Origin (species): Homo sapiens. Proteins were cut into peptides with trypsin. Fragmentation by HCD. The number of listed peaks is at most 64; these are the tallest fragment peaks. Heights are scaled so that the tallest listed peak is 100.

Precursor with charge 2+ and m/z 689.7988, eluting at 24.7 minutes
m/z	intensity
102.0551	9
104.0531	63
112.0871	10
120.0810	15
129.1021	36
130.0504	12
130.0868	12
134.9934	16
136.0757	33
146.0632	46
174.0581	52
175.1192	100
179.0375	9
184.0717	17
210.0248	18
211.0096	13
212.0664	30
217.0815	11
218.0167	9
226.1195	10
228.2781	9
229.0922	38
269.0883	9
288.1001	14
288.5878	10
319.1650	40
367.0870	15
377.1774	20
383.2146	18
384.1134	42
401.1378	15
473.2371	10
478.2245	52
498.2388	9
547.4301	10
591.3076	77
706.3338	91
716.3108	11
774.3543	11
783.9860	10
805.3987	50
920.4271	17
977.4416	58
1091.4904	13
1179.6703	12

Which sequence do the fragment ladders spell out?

The precursor at m/z 689.7988 with charge 2+ has a neutral mass of 1377.583 Da.

The y ladder begins at 19.018 (water plus a proton) and is read from the C-terminus:
y1 175.1192: +156.1014 = R
y3 377.1774: +202.0582 = a gap that could be A + M, or D + S
y4 478.2245: +101.0471 = T
y5 591.3076: +113.0831 = L/I
y6 706.3338: +115.0262 = D
y7 805.3987: +99.0649 = V
y8 920.4271: +115.0284 = D
y9 977.4416: +57.0145 = G
y10 1091.4904: +114.0488 = N
Difference between MH+ and the last y ion: 287.10 = residues left unassigned

For the b series, read from the N-terminus and start from a proton (1.007):
b1 174.0581: +173.0508 = M with the terminal +42.01
b2 288.1001: +114.0420 = N

So far the sequence reads (ac)-MNNGDVDLT<202.0582>R, with masses in place of the unread parts. L stands for leucine or isoleucine, which have the same mass.

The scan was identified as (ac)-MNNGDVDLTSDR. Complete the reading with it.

202.0582: SD, 202.059 by calculation
The whole peptide comes to 1377.583 Da, against 1377.583 measured.

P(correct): 0.99
Annotation: {"y1": 175.1192, "y3": 377.1774, "y4": 478.2245, "y5": 591.3076, "y6": 706.3338, "y7": 805.3987, "y8": 920.4271, "y9": 977.4416, "y10": 1091.4904, "b1": 174.0581, "b2": 288.1001, "a1": 146.0632, "int. NN": 229.0922, "int. NNGD": 401.1378, "Imm-M": 104.0531, "Imm-R-NH3": 112.0871}